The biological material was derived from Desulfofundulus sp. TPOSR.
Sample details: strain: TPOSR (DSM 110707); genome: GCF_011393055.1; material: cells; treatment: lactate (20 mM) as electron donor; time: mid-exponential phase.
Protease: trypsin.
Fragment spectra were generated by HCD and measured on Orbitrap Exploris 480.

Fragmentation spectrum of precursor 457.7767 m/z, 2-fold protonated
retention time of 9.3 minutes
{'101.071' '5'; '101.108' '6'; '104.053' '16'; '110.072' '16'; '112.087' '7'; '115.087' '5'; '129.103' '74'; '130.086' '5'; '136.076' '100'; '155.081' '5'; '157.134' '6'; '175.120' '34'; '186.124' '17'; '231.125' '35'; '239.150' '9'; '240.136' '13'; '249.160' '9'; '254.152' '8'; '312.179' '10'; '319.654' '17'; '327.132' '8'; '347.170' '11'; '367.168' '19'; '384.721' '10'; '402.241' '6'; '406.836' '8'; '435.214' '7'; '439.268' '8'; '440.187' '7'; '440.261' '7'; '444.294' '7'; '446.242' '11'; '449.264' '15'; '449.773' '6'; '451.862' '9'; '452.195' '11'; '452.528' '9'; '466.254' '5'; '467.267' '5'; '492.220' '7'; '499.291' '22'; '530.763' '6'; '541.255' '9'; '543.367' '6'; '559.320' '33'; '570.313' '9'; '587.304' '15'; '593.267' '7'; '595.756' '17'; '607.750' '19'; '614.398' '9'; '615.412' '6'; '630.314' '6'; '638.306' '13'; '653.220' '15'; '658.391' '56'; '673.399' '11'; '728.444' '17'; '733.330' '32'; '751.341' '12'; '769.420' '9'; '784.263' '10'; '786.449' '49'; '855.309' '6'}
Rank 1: KQVLVGDR
P(correct): 99%
Mods: none; Formula: C39H71N13O12; Matched intensity: 28%; Cleavages seen: 6 of 7; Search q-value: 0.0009; Measured neutral mass: 913.539 Da; Order not fixed by the main ion series: G6-D7
Peak identities:
Imm-Q	101.071
a1	101.108
Imm-R-NH3	112.087
y1	175.120
b2-H2O	239.150
b2-NH3	240.136
y3	347.170
y7-H2O²⁺	384.721
y4	446.242
precursor-NH3²⁺	449.264
y5	559.320
y6	658.391
y7-NH3	769.420
y7	786.449